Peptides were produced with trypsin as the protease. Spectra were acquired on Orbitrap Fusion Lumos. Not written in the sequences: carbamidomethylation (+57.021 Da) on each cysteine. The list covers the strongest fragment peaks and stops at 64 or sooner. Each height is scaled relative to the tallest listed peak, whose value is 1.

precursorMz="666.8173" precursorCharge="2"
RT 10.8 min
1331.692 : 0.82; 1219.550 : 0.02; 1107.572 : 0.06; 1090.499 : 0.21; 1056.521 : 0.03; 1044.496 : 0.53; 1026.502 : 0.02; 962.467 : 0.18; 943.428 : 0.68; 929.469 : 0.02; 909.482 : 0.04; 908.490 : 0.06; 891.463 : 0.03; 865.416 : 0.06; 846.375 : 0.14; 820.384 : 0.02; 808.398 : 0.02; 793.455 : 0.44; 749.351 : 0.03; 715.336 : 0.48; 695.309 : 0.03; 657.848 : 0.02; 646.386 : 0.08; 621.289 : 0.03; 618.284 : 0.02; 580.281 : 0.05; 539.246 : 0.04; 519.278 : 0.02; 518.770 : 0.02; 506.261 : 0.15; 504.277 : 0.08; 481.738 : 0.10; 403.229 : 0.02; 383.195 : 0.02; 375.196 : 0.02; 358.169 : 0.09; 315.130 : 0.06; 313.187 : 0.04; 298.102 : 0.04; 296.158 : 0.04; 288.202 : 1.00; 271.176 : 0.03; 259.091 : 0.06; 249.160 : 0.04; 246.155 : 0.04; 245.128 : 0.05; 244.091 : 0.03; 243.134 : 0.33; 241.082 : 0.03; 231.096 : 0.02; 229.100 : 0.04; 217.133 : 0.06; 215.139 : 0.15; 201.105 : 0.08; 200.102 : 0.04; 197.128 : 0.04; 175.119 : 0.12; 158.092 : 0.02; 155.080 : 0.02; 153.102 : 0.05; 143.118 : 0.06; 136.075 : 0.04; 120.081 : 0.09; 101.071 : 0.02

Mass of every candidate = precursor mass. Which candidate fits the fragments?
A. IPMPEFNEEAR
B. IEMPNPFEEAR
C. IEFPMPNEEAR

Best fit: C
Matching the b and y ions to the spectrum gives 6 for A, 6 for B and 11 for C.

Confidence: near certain
Peaks accounted for:
- y1, 175.12
- y2, 246.16
- y3, 375.20
- y6^2, 358.17
- y7, 846.38
- y8, 943.43
- y9, 1090.50
- y10, 1219.55
- b2, 243.13
- b5, 618.28
- b6, 715.34
- y1-17, 158.09
- a2, 215.14
- Imm-F, 120.08